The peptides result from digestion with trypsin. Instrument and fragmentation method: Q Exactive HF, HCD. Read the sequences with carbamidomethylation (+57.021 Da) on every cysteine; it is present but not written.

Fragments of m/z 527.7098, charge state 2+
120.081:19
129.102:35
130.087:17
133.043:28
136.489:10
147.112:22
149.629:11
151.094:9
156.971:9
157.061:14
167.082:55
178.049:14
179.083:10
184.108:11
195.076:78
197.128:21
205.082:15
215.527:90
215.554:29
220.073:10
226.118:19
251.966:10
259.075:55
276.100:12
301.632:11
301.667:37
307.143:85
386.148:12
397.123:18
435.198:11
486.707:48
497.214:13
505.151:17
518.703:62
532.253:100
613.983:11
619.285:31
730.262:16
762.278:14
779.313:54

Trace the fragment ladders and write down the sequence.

Precursor record: m/z 527.7098 | charge 2+ | neutral mass 1053.405 Da.

y ions: C-terminus first, starting mass water plus a proton (19.018):
y1 147.112: +128.094 = K
y2 307.143: +160.031 = C(+57.02)
y3 435.198: +128.055 = Q
y4 532.253: +97.055 = P
y5 619.285: +87.032 = S
y6 779.313: +160.028 = C(+57.02)
How far from the last y ion to MH+? 275.10 = a gap (could be M(+15.99) + Q, in either order)

So far the sequence reads <gap 275.10>CSPQCK, with masses in place of the unread parts.

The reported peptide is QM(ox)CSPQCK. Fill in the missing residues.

The gap of 275.10 is QM(ox), calculated 275.094.
Calculated mass 1053.404 Da; observed 1053.405 Da.

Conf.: almost certain, 99%
Assignments: y4 532.253, y2 307.143, precursor-H2O++ 518.703, b2-NH3 259.075, y6 779.313, y1-H2O 129.102, y5 619.285, C(cam) immonium 133.043, y1 147.112, int PQ 226.118, y1-NH3 130.087, b4-H2O 505.151, b6-H2O 730.262, int PQC 386.148, b2 276.100, y3 435.198, y5-NH3++ 301.632